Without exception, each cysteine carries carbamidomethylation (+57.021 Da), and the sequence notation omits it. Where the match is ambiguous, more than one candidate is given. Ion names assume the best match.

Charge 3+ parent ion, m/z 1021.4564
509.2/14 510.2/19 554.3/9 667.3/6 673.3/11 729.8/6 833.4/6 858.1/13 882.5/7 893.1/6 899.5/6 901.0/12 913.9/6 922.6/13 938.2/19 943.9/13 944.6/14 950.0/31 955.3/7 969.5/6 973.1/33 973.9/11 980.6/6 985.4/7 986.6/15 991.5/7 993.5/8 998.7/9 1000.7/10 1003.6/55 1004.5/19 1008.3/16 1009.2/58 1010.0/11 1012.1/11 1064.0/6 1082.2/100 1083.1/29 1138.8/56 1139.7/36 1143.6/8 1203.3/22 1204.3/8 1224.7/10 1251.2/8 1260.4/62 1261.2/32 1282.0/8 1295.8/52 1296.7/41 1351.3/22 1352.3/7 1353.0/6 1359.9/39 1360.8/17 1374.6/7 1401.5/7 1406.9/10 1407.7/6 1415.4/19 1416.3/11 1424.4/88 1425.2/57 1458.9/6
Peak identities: 858.1: y_15²⁺, 922.6: y_16²⁺ +E, 973.1: y_17²⁺ +T, 1082.2: y_19²⁺ +FA, 1138.8: y_20²⁺ +L, 1203.3: y_21²⁺ +E, 1260.4: y_22²⁺ +N, 1295.8: y_23²⁺ +A, 1359.9: y_24²⁺ +Q, 1424.4: y_25²⁺ +E, 950.0: y_25³⁺, 899.5: b_8, 1251.2: y_22-H2O²⁺, 882.5: b_8-NH3, 729.8: b_13-H2O²⁺, 1008.3: y_18²⁺ or y_9-H2O
Interpretation: TIEQANELFATEEEDDAEESATTKFDK isolated at M+1
Posterior probability: 30%
Lower-ranked matches: TIEQAN(deam)ELFATEEEDDAEESATTKFDK (confidence 20%); something unlisted (confidence 50%)
The 1 Da shift has two readings: isotope or deamidation.
Observed mass: 3061.347 Da (M+1 peak)

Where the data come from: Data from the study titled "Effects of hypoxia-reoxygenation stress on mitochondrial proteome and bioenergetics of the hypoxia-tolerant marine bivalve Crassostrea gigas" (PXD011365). This sample is of Magallana gigas origin. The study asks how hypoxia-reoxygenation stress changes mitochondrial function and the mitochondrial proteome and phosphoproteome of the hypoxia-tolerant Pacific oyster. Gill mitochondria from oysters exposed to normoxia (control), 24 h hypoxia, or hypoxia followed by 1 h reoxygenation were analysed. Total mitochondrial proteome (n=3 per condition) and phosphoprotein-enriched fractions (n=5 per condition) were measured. The sample: material: gill mitochondria; extract: phosphoprotein-enriched mitochondrial proteins. Proteins were digested with trypsin. Ion dissociation was performed by CID. Fragment tolerance: 0.5 m/z.